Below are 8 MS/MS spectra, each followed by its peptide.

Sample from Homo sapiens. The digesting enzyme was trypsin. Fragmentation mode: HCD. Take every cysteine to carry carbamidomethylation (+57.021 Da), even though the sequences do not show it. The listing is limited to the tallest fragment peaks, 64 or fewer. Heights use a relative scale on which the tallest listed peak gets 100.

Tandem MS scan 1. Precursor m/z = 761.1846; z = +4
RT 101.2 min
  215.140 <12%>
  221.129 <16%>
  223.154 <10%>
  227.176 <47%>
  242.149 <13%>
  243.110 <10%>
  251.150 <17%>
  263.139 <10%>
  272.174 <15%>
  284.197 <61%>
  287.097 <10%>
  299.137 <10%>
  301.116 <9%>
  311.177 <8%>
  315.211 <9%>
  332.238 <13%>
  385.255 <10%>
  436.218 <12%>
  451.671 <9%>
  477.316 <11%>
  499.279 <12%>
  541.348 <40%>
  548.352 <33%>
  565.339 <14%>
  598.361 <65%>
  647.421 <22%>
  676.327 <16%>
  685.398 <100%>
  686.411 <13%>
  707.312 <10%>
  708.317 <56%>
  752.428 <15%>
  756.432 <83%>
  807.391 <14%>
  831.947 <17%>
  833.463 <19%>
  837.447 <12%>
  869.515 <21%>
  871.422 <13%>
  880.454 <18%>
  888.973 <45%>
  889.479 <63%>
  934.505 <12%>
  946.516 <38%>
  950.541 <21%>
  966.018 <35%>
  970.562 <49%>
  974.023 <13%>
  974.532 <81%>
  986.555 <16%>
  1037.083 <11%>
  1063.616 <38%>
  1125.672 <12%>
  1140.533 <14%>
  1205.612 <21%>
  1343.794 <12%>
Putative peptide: HILLAVANDEELNQLLKGVTIASGGVLPR picked at isotope +1 (0.90)
Elemental formula: C135H230N38O41
Monoisotopic mass: 3039.7081 Da
Taxon: Homo sapiens
What each peak is:
- a2, 223.154
- internal AVA, 242.149
- b2, 251.150
- y2, 272.174
- internal LAV, 284.197
- internal AND, 301.116
- b6-H2O(2+), 315.211
- y3, 385.255
- b4, 477.316
- y5, 541.348
- b5, 548.352
- y6, 598.361
- b6, 647.421
- y7, 685.398
- y8, 756.432
- b15(2+), 837.447
- y9, 869.515
- y10, 970.562
- b18(2+), 986.555
- b11, 1205.612

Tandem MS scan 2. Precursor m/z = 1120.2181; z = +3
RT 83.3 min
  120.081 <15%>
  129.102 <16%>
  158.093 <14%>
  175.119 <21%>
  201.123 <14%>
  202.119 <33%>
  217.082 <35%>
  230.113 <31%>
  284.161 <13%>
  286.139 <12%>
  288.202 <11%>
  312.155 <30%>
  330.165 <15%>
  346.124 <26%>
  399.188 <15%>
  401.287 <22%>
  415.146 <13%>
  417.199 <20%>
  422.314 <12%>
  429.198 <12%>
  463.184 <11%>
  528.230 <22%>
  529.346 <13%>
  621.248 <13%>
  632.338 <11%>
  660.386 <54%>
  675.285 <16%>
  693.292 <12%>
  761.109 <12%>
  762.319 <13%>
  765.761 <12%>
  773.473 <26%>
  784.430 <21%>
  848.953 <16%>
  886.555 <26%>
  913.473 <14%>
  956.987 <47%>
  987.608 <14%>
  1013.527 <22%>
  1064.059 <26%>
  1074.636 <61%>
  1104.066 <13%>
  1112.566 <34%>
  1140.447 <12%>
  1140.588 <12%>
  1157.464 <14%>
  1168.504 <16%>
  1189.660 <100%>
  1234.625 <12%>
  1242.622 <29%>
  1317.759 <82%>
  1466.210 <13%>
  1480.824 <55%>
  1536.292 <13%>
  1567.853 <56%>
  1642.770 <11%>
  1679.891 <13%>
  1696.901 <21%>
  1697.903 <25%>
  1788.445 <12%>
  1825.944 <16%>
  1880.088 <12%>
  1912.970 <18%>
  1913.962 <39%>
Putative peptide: [Carbamyl]-TAFDEAIAELDTLNEDSYKDSTLIMQLLR (0.90)
Elemental formula: C145H232N36O53S
Monoisotopic mass: 3357.6286 Da
Precursor error: +1.1 ppm
Taxon: Homo sapiens
What each peak is:
- immonium F, 120.081
- y1-NH3, 158.093
- y1, 175.119
- internal DT, 217.082
- y2, 288.202
- internal LDT-H2O, 312.155
- internal LDT, 330.165
- y3, 401.287
- internal DSTL, 417.199
- internal DEAI, 429.198
- internal AFDE, 463.184
- y4, 529.346
- y5, 660.386
- y6, 773.473
- y13(2+), 784.430
- y7, 886.555
- y8, 987.608
- y9, 1074.636
- y10, 1189.660
- y11, 1317.759
- y12, 1480.824
- y13, 1567.853

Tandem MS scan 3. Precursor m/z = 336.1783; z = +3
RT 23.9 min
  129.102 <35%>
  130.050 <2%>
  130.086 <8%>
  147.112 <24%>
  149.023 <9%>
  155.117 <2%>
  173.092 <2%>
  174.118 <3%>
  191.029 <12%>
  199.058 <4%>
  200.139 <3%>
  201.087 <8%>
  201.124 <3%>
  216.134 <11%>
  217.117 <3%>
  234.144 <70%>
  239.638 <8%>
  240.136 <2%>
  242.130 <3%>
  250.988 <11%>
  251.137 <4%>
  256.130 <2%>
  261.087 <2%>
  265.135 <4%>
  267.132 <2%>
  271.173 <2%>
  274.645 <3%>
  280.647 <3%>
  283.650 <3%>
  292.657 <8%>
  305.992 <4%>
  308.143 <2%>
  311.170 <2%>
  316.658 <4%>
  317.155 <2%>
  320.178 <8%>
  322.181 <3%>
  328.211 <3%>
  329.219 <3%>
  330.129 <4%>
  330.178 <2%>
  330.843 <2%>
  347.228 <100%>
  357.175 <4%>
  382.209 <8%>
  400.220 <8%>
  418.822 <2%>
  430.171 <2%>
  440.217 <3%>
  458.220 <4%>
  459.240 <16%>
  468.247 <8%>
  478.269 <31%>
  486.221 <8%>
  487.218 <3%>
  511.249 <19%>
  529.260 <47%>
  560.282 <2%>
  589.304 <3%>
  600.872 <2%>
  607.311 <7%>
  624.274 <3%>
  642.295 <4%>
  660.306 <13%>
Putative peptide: AKAEEMLSK (0.99)
Elemental formula: C42H75N11O15S
Monoisotopic mass: 1005.5165 Da
Precursor error: -3.4 ppm
Taxon: Homo sapiens
What each peak is:
- y1-H2O, 129.102
- y1-NH3, 130.086
- y1, 147.112
- internal AE-CO, 173.092
- y3(2+), 174.118
- b2, 200.139
- internal AE, 201.087
- internal LS, 201.124
- y2-H2O, 216.134
- y2-NH3, 217.117
- y2, 234.144
- y4(2+), 239.638
- b5-H2O(2+), 256.130
- b5(2+), 265.135
- b3, 271.173
- y3-H2O, 329.219
- internal AEE, 330.129
- prec-H2O(3+), 330.178
- y3, 347.228
- b4-H2O, 382.209
- b4, 400.220
- y8-H2O(2+), 459.240
- y8(2+), 468.247
- y4, 478.269
- b5-H2O, 511.249
- b5, 529.260
- y5-H2O, 589.304
- y5, 607.311
- b6-H2O, 642.295
- b6, 660.306

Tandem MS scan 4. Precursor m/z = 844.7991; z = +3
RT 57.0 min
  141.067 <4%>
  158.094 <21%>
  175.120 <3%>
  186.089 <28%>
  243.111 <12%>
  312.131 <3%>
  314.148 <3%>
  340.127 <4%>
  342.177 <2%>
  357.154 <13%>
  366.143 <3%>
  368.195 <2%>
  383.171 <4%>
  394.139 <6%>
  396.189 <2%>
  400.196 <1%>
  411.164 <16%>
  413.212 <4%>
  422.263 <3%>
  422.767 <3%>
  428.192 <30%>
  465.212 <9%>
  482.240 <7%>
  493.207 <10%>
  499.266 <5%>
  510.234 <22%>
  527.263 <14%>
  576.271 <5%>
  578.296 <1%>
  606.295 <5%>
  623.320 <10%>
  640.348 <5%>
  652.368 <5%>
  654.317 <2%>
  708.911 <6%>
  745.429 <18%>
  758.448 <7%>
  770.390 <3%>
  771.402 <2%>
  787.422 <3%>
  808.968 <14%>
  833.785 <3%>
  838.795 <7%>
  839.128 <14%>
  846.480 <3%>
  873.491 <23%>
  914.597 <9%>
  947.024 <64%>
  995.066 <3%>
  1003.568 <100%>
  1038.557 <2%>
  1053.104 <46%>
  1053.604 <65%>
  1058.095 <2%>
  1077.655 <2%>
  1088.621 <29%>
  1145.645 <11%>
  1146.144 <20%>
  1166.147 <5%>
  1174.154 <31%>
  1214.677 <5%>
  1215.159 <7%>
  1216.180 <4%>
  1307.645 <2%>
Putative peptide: NAGNAVLFETVLTIMDIRSAAGLR (0.99)
Elemental formula: C110H186N32O34S
Monoisotopic mass: 2531.3530 Da
Precursor error: +8.9 ppm
Taxon: Homo sapiens
What each peak is:
- a2, 158.094
- y1, 175.120
- b2, 186.089
- b3, 243.111
- internal AGNA, 314.148
- b4-NH3, 340.127
- b4, 357.154
- a5, 400.196
- b5-NH3, 411.164
- y8(2+), 422.263
- b5, 428.192
- a6, 499.266
- b6-NH3, 510.234
- b6, 527.263
- b7-NH3, 623.320
- b7, 640.348
- y12(2+), 652.368
- y13(2+), 708.911
- y14(2+), 758.448
- b8-NH3, 770.390
- b8, 787.422
- y15(2+), 808.968
- prec-H2O(3+), 838.795
- prec-NH3(3+), 839.128
- y16(2+), 873.491
- y17(2+), 947.024
- y18(2+), 1003.568
- y19(2+), 1053.104
- y19(2+) iso1, 1053.604
- y20(2+), 1088.621
- y21(2+), 1145.645
- y21(2+) iso1, 1146.144
- y22(2+), 1174.154

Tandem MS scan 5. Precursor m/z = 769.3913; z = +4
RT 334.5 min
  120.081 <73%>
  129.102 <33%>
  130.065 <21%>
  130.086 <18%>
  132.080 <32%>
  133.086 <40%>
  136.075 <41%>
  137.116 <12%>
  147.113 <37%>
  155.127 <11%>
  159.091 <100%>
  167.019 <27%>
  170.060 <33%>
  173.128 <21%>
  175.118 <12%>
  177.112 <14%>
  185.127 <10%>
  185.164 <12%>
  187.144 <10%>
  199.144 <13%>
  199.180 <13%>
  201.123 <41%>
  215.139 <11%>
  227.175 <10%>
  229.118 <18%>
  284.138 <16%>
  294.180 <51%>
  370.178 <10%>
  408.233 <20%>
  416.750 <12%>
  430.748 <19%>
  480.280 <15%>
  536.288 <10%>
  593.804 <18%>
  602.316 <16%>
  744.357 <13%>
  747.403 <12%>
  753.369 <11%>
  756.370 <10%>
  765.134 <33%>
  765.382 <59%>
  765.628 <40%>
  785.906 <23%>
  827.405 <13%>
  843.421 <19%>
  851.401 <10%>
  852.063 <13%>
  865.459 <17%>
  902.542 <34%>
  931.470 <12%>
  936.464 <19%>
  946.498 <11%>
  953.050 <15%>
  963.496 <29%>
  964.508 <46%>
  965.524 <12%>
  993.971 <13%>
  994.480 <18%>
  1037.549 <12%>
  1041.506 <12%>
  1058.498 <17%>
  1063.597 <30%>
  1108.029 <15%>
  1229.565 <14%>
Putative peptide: WPIRHGIVEDWDLMERFMEQVIFK (0.90)
Elemental formula: C143H212N36O36S2
Monoisotopic mass: 3073.5306 Da
Precursor error: +1.8 ppm
Taxon: Homo sapiens
What each peak is:
- immonium F, 120.081
- y1-H2O, 129.102
- y1-NH3, 130.086
- y1, 147.113
- immonium W, 159.091
- b2, 284.138
- y2, 294.180
- b7(2+), 430.748
- b8(2+), 480.280
- b10-NH3(2+), 593.804
- b10(2+), 602.316
- b12-NH3(2+), 744.357
- b6, 747.403
- prec-NH3(4+), 765.134
- prec-NH3(4+) iso1, 765.382
- prec-NH3(4+) iso2, 765.628
- y12(2+), 785.906
- y13(2+), 843.421
- y14(2+), 936.464
- y23(3+), 963.496
- y15(2+), 993.971
- y15(2+) iso1, 994.480
- y16(2+), 1058.498
- y17(2+), 1108.029

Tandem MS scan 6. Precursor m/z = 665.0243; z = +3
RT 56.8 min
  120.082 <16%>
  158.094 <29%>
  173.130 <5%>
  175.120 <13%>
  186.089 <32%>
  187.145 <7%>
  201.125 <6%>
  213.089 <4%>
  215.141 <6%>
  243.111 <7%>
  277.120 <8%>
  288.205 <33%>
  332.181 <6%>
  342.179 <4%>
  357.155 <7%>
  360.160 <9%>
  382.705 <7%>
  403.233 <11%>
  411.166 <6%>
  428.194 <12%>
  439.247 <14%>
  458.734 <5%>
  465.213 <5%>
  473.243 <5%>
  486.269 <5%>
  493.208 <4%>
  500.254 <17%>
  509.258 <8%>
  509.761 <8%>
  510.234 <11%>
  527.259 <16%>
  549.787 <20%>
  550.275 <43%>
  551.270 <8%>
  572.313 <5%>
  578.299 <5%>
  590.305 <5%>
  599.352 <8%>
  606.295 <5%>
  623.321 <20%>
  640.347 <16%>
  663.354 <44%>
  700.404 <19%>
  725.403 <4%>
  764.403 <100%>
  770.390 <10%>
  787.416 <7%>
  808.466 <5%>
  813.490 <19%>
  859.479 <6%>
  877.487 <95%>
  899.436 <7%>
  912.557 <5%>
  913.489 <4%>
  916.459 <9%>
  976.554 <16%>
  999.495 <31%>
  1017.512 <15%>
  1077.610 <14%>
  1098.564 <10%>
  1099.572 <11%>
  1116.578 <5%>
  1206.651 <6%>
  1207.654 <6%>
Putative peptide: NAGNAVLFETVLTIM[Oxidation]DIR (0.99)
Elemental formula: C87H145N23O28S
Monoisotopic mass: 1992.0350 Da
Precursor error: +8.0 ppm
Taxon: Homo sapiens
What each peak is:
- immonium F, 120.082
- a2, 158.094
- internal TV-CO, 173.130
- y1, 175.120
- b2, 186.089
- internal LT-CO, 187.145
- internal TV, 201.125
- internal LT, 215.141
- b3, 243.111
- internal FE, 277.120
- y2, 288.205
- y5(2+), 332.181
- internal GNAV, 342.179
- b4, 357.155
- y6(2+), 382.705
- y3, 403.233
- b5-NH3, 411.166
- b5, 428.194
- y7(2+), 439.247
- y4-CH4SO, 486.269
- b6-NH3, 510.234
- b6, 527.259
- y4, 550.275
- y5-CH4SO, 599.352
- b7-NH3, 623.321
- b7, 640.347
- y5, 663.354
- y6-CH4SO, 700.404
- y6, 764.403
- b8-NH3, 770.390
- b8, 787.416
- y7-CH4SO, 813.490
- y7-H2O, 859.479
- y7, 877.487
- b9-NH3, 899.436
- y8-CH4SO, 912.557
- b9, 916.459
- y8, 976.554
- b10-H2O, 999.495
- b10, 1017.512
- y9, 1077.610
- b11-H2O, 1098.564
- b11-H2O iso1, 1099.572
- b11, 1116.578
- y10, 1206.651
- y10 iso1, 1207.654

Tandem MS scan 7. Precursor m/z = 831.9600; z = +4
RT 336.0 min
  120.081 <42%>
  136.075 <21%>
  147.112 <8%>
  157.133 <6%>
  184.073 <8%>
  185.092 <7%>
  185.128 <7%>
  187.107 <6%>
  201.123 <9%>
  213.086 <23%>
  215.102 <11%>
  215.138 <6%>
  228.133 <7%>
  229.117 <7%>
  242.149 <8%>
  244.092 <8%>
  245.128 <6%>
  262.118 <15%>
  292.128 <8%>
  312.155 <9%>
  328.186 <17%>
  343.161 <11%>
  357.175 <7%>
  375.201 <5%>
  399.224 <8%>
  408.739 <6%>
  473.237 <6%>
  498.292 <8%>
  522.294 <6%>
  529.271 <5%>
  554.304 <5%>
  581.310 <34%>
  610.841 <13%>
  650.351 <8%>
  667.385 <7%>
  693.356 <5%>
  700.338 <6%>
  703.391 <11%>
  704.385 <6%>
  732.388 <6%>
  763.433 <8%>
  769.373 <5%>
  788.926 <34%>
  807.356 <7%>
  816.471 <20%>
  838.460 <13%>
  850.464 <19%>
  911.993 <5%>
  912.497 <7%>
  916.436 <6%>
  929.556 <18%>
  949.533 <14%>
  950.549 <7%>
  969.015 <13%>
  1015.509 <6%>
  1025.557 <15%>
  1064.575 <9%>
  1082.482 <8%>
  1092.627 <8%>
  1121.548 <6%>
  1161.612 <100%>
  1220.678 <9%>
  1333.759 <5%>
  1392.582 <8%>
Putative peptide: LPINHQIIYQLQDVFNLLPDVSLQEFVK picked at isotope +1 (0.90)
Elemental formula: C156H243N37O43
Monoisotopic mass: 3322.7965 Da
Taxon: Homo sapiens
What each peak is:
- immonium F, 120.081
- immonium Y, 136.075
- y1, 147.112
- internal PD-CO, 185.092
- internal VS, 187.107
- internal SL, 201.123
- internal PD, 213.086
- internal DV, 215.102
- internal IN, 228.133
- internal QI, 242.149
- internal QD, 244.092
- internal FN, 262.118
- internal YQ, 292.128
- internal PDV, 312.155
- internal QDV, 343.161
- internal LQD, 357.175
- internal FNL, 375.201
- b7(2+), 408.739
- y4, 522.294
- y10(2+), 581.310
- b10(2+), 610.841
- y5, 650.351
- b11(2+), 667.385
- b6, 703.391
- y6, 763.433
- b13(2+), 788.926
- b7, 816.471
- b14(2+), 838.460
- y7, 850.464
- b15(2+), 911.993
- b15(2+) iso1, 912.497
- b8, 929.556
- y8, 949.533
- b16(2+), 969.015
- b17(2+), 1025.557
- b9, 1092.627
- y10, 1161.612
- b10, 1220.678
- b11, 1333.759

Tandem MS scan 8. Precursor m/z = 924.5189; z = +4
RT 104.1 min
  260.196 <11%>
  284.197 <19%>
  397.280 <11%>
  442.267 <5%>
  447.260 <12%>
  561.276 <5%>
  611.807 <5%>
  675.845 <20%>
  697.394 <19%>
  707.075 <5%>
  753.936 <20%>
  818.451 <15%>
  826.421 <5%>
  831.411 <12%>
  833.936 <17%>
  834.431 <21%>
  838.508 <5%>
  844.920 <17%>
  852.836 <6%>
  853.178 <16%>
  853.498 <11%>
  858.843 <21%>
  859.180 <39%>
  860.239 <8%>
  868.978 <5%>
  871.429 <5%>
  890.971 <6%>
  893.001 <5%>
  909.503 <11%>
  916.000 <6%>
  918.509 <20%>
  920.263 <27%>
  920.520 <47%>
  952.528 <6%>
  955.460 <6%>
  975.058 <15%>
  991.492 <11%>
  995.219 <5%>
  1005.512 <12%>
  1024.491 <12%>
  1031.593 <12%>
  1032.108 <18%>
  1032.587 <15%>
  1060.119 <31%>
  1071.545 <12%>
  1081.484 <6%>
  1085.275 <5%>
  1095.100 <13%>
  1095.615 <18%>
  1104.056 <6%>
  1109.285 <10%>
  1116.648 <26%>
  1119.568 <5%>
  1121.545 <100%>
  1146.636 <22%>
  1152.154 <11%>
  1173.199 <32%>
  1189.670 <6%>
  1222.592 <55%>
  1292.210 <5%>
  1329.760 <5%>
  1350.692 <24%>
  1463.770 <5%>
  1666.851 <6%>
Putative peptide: KELASALKSALSGHLETVILGLLKTPAQYDASELK (0.99)
Elemental formula: C166H280N42O52
Monoisotopic mass: 3694.0557 Da
Precursor error: -2.5 ppm
What each peak is:
- y2, 260.196
- internal ILG, 284.197
- internal ILGL, 397.280
- b4, 442.267
- y10(2+), 561.276
- y11(2+), 611.807
- y12(2+), 675.845
- b14(2+), 697.394
- b21(3+), 707.075
- b15(2+), 753.936
- b16(2+), 818.451
- b25(3+), 858.843
- b25(3+) iso1, 859.180
- y33(4+), 860.239
- b17(2+), 868.978
- b18-H2O(2+), 909.503
- b18(2+), 918.509
- prec-NH3(4+), 920.263
- prec-NH3(4+) iso1, 920.520
- b19(2+), 975.058
- y9, 1024.491
- b20(2+), 1031.593
- y29(3+), 1032.587
- b21(2+), 1060.119
- y31(3+), 1085.275
- y20(2+), 1095.100
- b22(2+), 1116.648
- y10, 1121.545
- y33(3+), 1146.636
- b23(2+), 1173.199
- y34(3+), 1189.670
- y11, 1222.592
- y24(2+), 1292.210
- y12, 1350.692
- y13, 1463.770